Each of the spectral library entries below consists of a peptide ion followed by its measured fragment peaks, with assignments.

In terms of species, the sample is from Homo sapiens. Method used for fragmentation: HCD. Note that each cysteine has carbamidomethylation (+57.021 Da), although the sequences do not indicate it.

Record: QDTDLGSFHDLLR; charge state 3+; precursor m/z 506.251
(110.071, 670) = immonium H
(120.081, 792) = immonium F
(129.102, 191)
(130.050, 282)
(130.065, 341)
(130.086, 115)
(136.076, 190)
(141.102, 139)
(144.080, 87)
(147.076, 318)
(147.112, 110)
(159.091, 305)
(171.076, 106)
(175.118, 448) = y1
(181.060, 205)
(187.086, 87)
(187.143, 203)
(189.086, 145) = internal DT-CO
(198.087, 131)
(199.071, 272) = internal DT-H2O
(200.139, 199)
(201.123, 321) = internal DL-CO
(207.113, 94)
(217.081, 358) = internal DT
(226.082, 177) = b2-H2O
(227.066, 180) = b2-NH3
(227.102, 125)
(228.134, 152)
(229.118, 128) = internal DL
(286.140, 88) = internal DLG
(288.202, 93) = y2
(310.103, 95)
(327.189, 771) = y5++
(328.112, 210) = b3-NH3
(357.176, 118)
(379.122, 138)
(397.133, 87)
(400.723, 229) = y6++
(401.284, 395) = y3
(413.180, 88)
(425.128, 191)
(442.156, 228) = b4-H2O
(443.140, 165) = b4-NH3
(444.239, 230) = y7++
(462.254, 94)
(463.746, 138) = y8-H2O++
(472.750, 999) = y8++
(494.242, 83)
(500.246, 473) = precursor-H2O+++
(516.313, 775) = y4
(529.293, 460) = y9++
(533.290, 178)
(577.800, 108) = y10-H2O++
(586.806, 142) = y10++
(587.307, 170) = y10++ isotope
(604.329, 227)
(612.260, 92) = b6-H2O
(653.372, 656) = y5
(675.363, 255)
(709.353, 129)
(800.440, 180) = y6
(801.434, 87)
(887.466, 132) = y7
(944.490, 350) = y8
Estimated probability: 0.99

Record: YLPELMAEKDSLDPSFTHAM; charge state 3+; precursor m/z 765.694
(173.128, 137) = internal SL-CO
(199.107, 289) = internal PE-CO
(201.123, 116) = internal SL
(209.103, 80) = internal HA
(227.102, 599) = internal PE
(239.113, 72) = internal TH
(249.159, 900) = a2
(259.091, 55)
(277.154, 155) = b2
(326.170, 66) = internal LDP
(340.185, 385) = internal LPE
(358.153, 227) = y3
(395.680, 221) = y7++
(422.238, 52)
(443.225, 58)
(459.200, 136) = y4
(471.227, 98) = internal PELM
(542.268, 120)
(559.278, 48)
(570.268, 119) = internal PSFTH
(606.271, 118) = y5
(607.311, 52)
(615.288, 219)
(624.289, 54)
(641.302, 180) = internal PSFTHA
(671.305, 141) = internal PELMAE
(673.643, 175) = y18+++
(688.325, 72)
(693.300, 92) = y6
(720.407, 62)
(759.346, 108)
(772.346, 74) = y7-H2O
(774.855, 91) = y14++
(775.353, 102) = y14++ isotope
(790.353, 999) = y7
(799.397, 57)
(822.388, 55)
(840.369, 123) = y15++
(865.439, 78)
(890.389, 99)
(896.914, 178) = y16++
(897.415, 219) = y16++ isotope
(900.428, 67)
(905.380, 199) = y8
(914.427, 96)
(915.415, 67)
(934.487, 75)
(935.441, 62)
(961.432, 90) = y17++
(978.515, 125)
(986.439, 101)
(1001.457, 92) = y18-NH3++
(1003.473, 120)
(1009.963, 272) = y18++
(1018.465, 52) = y9
(1091.624, 53)
(1093.511, 67)
(1096.518, 49)
(1105.496, 76) = y10
(1114.540, 77)
(1180.545, 119)
(1220.529, 97) = y11
(1229.570, 319)
(1348.623, 62) = y12
Estimated probability: 0.99

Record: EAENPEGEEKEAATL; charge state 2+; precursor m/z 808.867
(129.102, 102)
(130.050, 105)
(132.102, 105) = y1
(155.081, 170)
(173.091, 353) = a2
(183.076, 371) = b2-H2O
(199.106, 50) = internal PE-CO
(201.086, 330) = b2
(215.138, 102) = y2-H2O
(226.082, 323) = internal EN-H2O
(227.102, 247) = internal PE
(233.149, 853) = y2
(244.092, 493) = internal EN
(253.081, 57)
(284.124, 205) = internal PEG
(312.118, 277) = b3-H2O
(330.128, 321) = b3
(357.214, 49) = y4-H2O
(363.129, 48)
(381.138, 224)
(394.205, 100)
(399.151, 139)
(400.215, 47) = internal KEAA
(413.164, 52) = internal PEGE
(416.176, 55) = a4
(426.158, 241) = b4-H2O
(444.169, 191) = b4
(512.732, 56)
(542.210, 62) = internal PEGEE
(578.279, 185) = y11-H2O++
(587.284, 270) = y11++
(619.316, 89)
(632.356, 118) = y6
(644.298, 48) = y12++
(656.249, 60)
(670.295, 120)
(715.327, 193)
(758.862, 47)
(759.868, 49)
(761.391, 49) = y7
(781.332, 50)
(787.403, 314)
(798.364, 55)
(799.345, 151)
(816.378, 60)
(870.382, 166)
(902.425, 117)
(941.418, 353)
(947.468, 312) = y9
(1024.450, 95)
(1026.410, 53)
(1042.467, 204)
(1055.455, 50)
(1076.507, 59) = y10
(1155.564, 185) = y11-H2O
(1156.549, 105) = y11-NH3
(1173.562, 999) = y11
(1175.553, 160)
(1224.501, 51) = b11-H2O
(1225.478, 46) = b11-NH3
(1287.606, 120) = y12
(1314.555, 96)
(1367.578, 50)
(1384.584, 138) = b13
Estimated probability: 0.99

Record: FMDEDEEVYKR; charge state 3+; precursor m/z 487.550
(102.055, 73) = immonium E
(103.054, 43)
(104.053, 69) = immonium M
(110.071, 75)
(120.081, 999) = immonium F
(129.102, 64)
(130.086, 34)
(136.075, 199) = immonium Y
(147.112, 37)
(158.096, 71)
(175.119, 208) = y1
(181.060, 62)
(185.056, 29)
(199.071, 42)
(199.180, 117)
(201.069, 21)
(203.117, 661)
(215.139, 28)
(217.081, 204) = internal DE-CO
(219.079, 33) = internal MD-CO
(227.065, 23) = internal DE-H2O
(227.175, 38)
(235.144, 20)
(243.134, 22)
(245.076, 184) = internal DE
(246.155, 55)
(247.074, 68) = internal MD
(251.121, 376) = a2
(251.148, 27)
(259.093, 19) = internal EE
(272.175, 40)
(279.115, 28) = b2
(283.143, 41)
(300.169, 32)
(303.213, 59) = y2
(338.692, 23) = y5-H2O++
(356.107, 19) = internal EDE-H2O
(357.703, 24)
(360.103, 77) = internal DED
(366.681, 66)
(374.117, 41) = internal EDE
(403.212, 52) = y6-H2O++
(412.217, 48) = y6++
(422.198, 25)
(449.251, 21) = y3-NH3
(466.276, 187) = y3
(469.731, 89) = y7++
(478.743, 22)
(525.249, 71) = y8-H2O++
(534.253, 80) = y8++
(565.344, 136) = y4
(591.766, 298) = y9++
(595.296, 46)
(620.325, 20)
(657.285, 124) = y10++
(694.386, 164) = y5
(732.356, 54)
(749.363, 142)
(823.427, 112) = y6
(862.448, 37)
(920.440, 25) = y7-H2O
(938.457, 158) = y7
(1067.498, 33) = y8
(1182.515, 35) = y9
Estimated probability: 0.99